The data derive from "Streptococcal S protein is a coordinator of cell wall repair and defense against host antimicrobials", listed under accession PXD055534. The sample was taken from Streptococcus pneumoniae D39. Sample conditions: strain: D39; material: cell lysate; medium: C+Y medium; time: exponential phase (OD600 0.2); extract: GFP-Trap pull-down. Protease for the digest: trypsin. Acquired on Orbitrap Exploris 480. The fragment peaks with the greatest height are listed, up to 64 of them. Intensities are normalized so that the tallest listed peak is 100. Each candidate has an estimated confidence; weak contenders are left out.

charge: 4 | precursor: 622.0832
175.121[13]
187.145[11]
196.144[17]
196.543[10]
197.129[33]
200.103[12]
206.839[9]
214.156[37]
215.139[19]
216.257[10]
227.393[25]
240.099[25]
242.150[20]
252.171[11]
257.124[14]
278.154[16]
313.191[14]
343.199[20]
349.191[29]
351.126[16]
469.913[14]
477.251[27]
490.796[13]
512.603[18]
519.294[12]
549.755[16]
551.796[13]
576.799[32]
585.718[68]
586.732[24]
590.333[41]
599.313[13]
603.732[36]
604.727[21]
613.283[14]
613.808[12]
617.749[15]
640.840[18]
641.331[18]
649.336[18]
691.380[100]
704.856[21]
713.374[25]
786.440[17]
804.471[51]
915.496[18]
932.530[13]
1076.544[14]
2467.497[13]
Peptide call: QIAEKDKQLDQQQQLTLQAMK
Est. probability: 99%
Other possibilities: none in contention
Calculated mass: 2484.3006 Da
Error: +1.2 ppm
From protein: Regulator of chromosome segregation (rocS, A0A0H2ZKY7)
Protein positions: 113-133
Species: Streptococcus pneumoniae
Fragment assignments:
m/z 278.154: y2
m/z 349.191: y3
m/z 477.251: y4
m/z 590.333: y5
m/z 691.380: y6
m/z 804.471: y7
m/z 932.530: y8
m/z 242.150: b2
m/z 313.191: b3
m/z 649.336: b11++
m/z 713.374: b12++
m/z 786.440: y7-H2O
m/z 915.496: y8-NH3
m/z 519.294: b9-NH3++
m/z 576.799: b10-NH3++
m/z 640.840: b11-NH3++
m/z 704.856: b12-NH3++
m/z 214.156: a2
m/z 187.145: int LT-CO
m/z 197.129: int LT-H2O
m/z 200.103: int QA
m/z 215.139: int LT
m/z 257.124: int QQ
m/z 343.199: int QLT